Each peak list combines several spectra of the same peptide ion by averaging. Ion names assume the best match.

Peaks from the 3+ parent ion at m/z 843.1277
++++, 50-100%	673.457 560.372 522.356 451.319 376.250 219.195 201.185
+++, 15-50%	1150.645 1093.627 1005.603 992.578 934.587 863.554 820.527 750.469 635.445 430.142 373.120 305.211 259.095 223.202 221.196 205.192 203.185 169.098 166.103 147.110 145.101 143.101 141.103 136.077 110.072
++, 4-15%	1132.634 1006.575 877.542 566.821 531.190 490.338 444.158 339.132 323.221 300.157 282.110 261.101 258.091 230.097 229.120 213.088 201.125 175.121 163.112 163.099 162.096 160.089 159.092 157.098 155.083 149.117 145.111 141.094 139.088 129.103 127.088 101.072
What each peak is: 127.088 int(GP-CO); 155.083 int(GP); 201.125 int(LD-CO); 229.120 int(LD); 230.097 int(PC(cam)-CO); 258.091 int(PC(cam)); 300.157 int(ALD); 305.211 whole tag; 373.120 int(PC(cam)D); 376.250 b1; 430.142 int(GPC(cam)D); 444.158 int(PC(cam)DA); 451.319 y1; 522.356 y2; 560.372 b3; 635.445 y3; 673.457 b4; 750.469 y4; 820.527 b5; 863.554 y5; 877.542 b6; 934.587 y6; 992.578 b7; 1093.627 b8; 1132.634 b9-H2O; 1150.645 b9
Suggested sequence: (itraq8)-ALAIFGDTGPC(cam)DAALDLAK(itraq8) 0.99
Mods: an iTRAQ 8-plex tag on the N-terminus, carbamidomethylation on C11 and an iTRAQ 8-plex tag on K19
Elemental formula: C98[13C]14H183N27[15N]2O34S
Share of listed intensity explained: 58%
Cleavages seen: 14 of 18
Source protein: Ribonuclease BN (rbn, P0A8V0)
Residues: 206-224
Species: Escherichia coli

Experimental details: Organism of origin: Escherichia coli. Ion dissociation was performed by HCD.